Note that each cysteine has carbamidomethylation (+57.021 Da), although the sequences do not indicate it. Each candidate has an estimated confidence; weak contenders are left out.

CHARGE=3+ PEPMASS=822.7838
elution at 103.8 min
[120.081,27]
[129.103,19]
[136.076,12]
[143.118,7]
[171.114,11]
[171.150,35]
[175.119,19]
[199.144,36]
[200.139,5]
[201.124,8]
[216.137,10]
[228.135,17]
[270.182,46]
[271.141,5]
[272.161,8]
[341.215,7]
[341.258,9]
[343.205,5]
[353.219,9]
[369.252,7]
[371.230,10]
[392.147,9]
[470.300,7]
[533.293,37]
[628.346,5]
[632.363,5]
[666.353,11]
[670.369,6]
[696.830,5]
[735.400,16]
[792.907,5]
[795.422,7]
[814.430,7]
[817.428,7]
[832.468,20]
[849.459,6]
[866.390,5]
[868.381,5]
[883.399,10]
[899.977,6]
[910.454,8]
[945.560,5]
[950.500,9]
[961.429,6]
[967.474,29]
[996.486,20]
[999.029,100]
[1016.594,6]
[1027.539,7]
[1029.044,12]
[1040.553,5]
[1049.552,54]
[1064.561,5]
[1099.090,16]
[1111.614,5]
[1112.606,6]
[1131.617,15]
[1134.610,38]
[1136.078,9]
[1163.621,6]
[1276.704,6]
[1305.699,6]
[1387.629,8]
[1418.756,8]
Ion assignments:
int(VA-CO)	143.118
int(VA)	171.114
a2	171.150
y1	175.119
b2	199.144
int(VT)	201.124
b3	270.182
int(AVT)	272.161
a4	341.258
b4	369.252
int(VAVT)	371.230
b5	470.300
y9-H2O²⁺	533.293
y12²⁺	735.400
y13²⁺	792.907
y14²⁺	849.459
y15²⁺	899.977
y16²⁺	950.500
y17²⁺	999.029
y18-H2O²⁺	1040.553
y18²⁺	1049.552
y19²⁺	1099.090
y20²⁺	1134.610
Sequence: VVAVTPTTLDLSWLRPQAEVDR (prob. 90%)
PTMs: none | Precursor mass error: +0.7 ppm | Bonds covered: 10 of 21 | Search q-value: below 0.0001 | Observed mass: 2465.330 Da | Order not fixed by the main ion series: L11-D21
Apparently also in the isolation window: VNGVLM[Oxidation]ALPVYLAGGR [z=2] - b3 271.141, y8 832.468, y9 945.560, y10 1016.594, y11 1163.621, y12 1276.704

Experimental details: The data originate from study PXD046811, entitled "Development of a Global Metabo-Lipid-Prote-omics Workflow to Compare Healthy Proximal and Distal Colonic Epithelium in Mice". The sample was taken from Mus musculus. Sample conditions: genotype: wild type; health: healthy. Protease for the digest: trypsin. Instrument: Q Exactive HF-X, HCD.